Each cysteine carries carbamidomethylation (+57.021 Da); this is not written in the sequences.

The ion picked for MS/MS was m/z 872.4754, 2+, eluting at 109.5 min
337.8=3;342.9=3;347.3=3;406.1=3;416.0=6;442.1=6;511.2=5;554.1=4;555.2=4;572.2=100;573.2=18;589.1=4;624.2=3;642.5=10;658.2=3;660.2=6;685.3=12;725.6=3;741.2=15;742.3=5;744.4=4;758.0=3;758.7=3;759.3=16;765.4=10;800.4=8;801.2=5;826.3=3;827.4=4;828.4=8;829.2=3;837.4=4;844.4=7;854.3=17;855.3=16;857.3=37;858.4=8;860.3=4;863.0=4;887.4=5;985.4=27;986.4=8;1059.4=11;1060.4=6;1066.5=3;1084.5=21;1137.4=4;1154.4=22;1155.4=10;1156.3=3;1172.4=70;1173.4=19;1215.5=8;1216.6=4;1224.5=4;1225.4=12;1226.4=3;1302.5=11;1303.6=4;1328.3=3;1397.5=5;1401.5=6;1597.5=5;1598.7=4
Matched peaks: y3+ +SLK = 347.3, y5+ +PQ = 572.2, y6+ +I = 685.3, y7+ +D = 800.4, y8+ +G = 857.3, y9+ +Q = 985.4, y10+ +V = 1084.5, y11+ +M = 1215.5, y12+ +S = 1302.5, y14++ +QV = 765.4, b3+ +TIQ = 342.9, b4+ +V = 442.1, b6+ +SM = 660.2, b7+ +V = 759.3, b8+ +Q = 887.4, b10+ +GD = 1059.4, b11+ +I = 1172.4, b13+ +PQ = 1397.5, y5-H2O+ = 554.1, y10-H2O+ = 1066.5, b5-H2O+ = 511.2, b7-H2O+ = 741.2, b11-H2O+ = 1154.4, y5+ M+1 = 573.2, y7+ M+1 = 801.2, y8+ M+1 = 858.4, y9+ M+1 = 986.4, b10+ M+1 = 1060.4, b11-H2O+ M+1 = 1155.4, b11+ M+1 = 1173.4, y11+ M+1 = 1216.6, y12+ M+1 = 1303.6
Candidates, best first:
1. TIQVSMVQGDIPQSLK 99%
PTMs: none | Formula: C75H130N20O25S | Precursor mass error: +7.2 ppm | Share of listed intensity explained: 74% | Bond coverage: 11 of 15 | From protein: Apolipoprotein N-acyltransferase (lnt, Q8XBK2) | Taxon: Escherichia coli | Precursor neutral mass: 1742.936 Da | Order not shown by the fragments: T1-I2, P12-Q13, S14-K16

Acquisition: Sample species: Escherichia coli. Recorded for this sample: material: cells. Enzymatic digestion was performed using trypsin. Fragmentation was carried out by CID, with LTQ Orbitrap Elite as the instrument. Low-resolution MS/MS; allow 0.5 m/z on fragment masses.